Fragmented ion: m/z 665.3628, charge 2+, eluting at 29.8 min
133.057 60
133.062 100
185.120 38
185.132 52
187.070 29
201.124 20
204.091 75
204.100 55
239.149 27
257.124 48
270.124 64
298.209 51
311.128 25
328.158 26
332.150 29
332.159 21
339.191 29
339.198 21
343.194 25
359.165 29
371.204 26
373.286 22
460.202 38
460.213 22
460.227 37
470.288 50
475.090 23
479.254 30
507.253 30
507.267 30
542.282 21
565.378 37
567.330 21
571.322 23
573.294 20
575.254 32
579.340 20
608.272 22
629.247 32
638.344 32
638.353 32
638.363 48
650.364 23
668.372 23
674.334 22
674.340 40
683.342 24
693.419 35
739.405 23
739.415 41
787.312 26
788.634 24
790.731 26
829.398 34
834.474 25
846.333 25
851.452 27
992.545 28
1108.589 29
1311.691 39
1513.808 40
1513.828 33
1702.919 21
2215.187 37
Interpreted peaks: 133.062 is y(1) | 185.132 is b(2) | 187.070 is y(2)-NH3 | 204.100 is y(2) | 257.124 is y(3)-H2O | 298.209 is b(3) | 328.158 is internal-QGAA | 332.159 is y(4) | 343.194 is internal-TIQ | 460.213 is y(5) | 470.288 is b(5) | 573.294 is y(6) | 638.363 is b(6)-H2O | 674.340 is y(7) | 739.415 is b(7)-H2O
Assignment: LALATWTIQGAAN, 99%
Modifications: none | Theoretical neutral mass: 1328.7089 Da | Error: +1.7 ppm | Matched intensity: 30% | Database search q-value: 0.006 | Protein: Transferrin receptor protein 1 (TFRC, P02786) | Location: 735-747 | Taxon: Homo sapiens

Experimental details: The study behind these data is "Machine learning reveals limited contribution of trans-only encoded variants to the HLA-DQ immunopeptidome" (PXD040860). The analysed material came from Homo sapiens. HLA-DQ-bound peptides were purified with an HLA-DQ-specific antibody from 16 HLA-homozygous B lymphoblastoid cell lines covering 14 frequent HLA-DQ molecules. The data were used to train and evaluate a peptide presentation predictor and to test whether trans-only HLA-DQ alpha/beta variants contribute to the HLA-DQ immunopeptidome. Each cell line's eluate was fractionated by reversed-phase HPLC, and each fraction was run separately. The sample: run type: fraction series; strain: IHW09061; material: HLA-homozygous B lymphoblastoid cells; medium: RPMI with 15% fetal bovine serum and sodium pyruvate; extract: HLA-DQ-bound peptides (SPVL3 antibody affinity eluate); fraction: RP-HPLC fraction 23. The peptides were measured without protease digestion. Instrument used: TripleTOF 5600.